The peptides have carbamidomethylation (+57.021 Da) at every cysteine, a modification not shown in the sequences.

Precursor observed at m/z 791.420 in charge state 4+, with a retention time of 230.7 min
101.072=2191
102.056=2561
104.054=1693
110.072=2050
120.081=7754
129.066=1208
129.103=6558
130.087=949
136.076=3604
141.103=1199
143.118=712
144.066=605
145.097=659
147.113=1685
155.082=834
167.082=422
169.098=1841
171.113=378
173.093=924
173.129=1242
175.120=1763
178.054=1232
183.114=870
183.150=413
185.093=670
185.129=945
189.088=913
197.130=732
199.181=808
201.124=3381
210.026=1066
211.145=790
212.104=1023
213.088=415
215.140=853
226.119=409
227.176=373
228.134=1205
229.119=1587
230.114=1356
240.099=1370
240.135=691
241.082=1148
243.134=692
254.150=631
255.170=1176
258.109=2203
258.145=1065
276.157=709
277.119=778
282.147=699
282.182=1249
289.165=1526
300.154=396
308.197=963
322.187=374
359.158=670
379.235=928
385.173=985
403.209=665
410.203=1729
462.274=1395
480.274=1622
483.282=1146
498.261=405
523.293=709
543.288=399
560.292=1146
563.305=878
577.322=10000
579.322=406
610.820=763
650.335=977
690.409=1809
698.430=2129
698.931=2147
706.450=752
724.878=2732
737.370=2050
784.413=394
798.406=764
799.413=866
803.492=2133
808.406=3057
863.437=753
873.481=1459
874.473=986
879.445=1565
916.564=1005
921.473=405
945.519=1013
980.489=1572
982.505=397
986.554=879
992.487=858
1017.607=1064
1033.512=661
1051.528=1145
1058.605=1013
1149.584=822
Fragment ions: 101.072 = Q immonium; 102.056 = E immonium; 110.072 = H immonium; 120.081 = F immonium; 175.120 = y1; 189.088 = a2; 282.182 = internal PAL; 289.165 = y5++; 308.197 = internal PPL; 359.158 = internal TQE; 379.235 = internal PPLA; 385.173 = b4; 403.209 = internal PPHA; 480.274 = y4; 498.261 = b5; 560.292 = y5-NH3; 577.322 = y5; 690.409 = y6; 698.430 = y13++; 698.931 = y13++ 13C; 803.492 = y7; 916.564 = y8
Best candidate: DTPALFNFTTQELSSNPPLATILIPPHAR selected as M+1
Est. probability: 0.55
Not ruled out: DTPALFN(+0.98)FTTQELSSNPPLATILIPPHAR (0.15); DTPALFNFTTQELSSN(+0.98)PPLATILIPPHAR (0.10); DTPALFNFTTQ(+0.98)ELSSNPPLATILIPPHAR (0.05)
Taxon: Homo sapiens

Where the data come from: The sample under study is from Homo sapiens. Experimental condition: material: peripheral blood mononuclear cells; treatment: inflammatory stimulation plus dexamethasone; extract: nuclear proteins; method: Q Exactive LC-MS/MS. Peptides were produced with trypsin as the protease. Frag. method: HCD.